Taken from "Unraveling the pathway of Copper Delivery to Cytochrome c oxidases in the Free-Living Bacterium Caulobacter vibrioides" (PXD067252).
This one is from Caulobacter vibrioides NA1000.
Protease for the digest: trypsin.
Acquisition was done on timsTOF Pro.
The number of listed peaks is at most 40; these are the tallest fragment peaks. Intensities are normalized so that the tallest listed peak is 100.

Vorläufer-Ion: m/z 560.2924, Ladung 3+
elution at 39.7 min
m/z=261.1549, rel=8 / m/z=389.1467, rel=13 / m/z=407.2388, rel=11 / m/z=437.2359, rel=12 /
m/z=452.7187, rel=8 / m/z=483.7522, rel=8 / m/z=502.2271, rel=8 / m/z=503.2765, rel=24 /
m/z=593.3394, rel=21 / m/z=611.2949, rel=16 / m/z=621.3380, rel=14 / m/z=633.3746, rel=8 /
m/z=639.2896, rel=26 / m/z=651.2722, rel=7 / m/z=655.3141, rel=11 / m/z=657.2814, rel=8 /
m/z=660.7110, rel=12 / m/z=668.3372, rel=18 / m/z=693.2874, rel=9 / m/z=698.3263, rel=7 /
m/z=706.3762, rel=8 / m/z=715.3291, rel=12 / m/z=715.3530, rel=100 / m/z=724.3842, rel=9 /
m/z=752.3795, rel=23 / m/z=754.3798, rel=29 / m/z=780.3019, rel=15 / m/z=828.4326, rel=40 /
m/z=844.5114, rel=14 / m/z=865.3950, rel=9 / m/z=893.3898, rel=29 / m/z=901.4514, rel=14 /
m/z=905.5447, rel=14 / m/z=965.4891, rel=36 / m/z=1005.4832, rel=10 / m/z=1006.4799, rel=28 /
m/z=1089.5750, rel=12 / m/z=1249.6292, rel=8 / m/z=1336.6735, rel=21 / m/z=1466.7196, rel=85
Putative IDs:
1. VIMGEALHLPDAAWR	fairly confident, 90%
Modifications: none; Elemental formula: C76H119N21O20S; Monoisotopic mass: 1677.8661 Da; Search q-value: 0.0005; Protein's organism: Caulobacter vibrioides; Precursor neutral mass: 1677.855 Da; Order not fixed by the main ion series: V1-I2, G4-L7, P10-D11, A12-R15
What each peak is:
389.15 → int. MGEA
503.28 → y4
668.34 → y12++
698.33 → y6-NH3
715.35 → y6
828.43 → y7
965.49 → y8
1466.72 → y13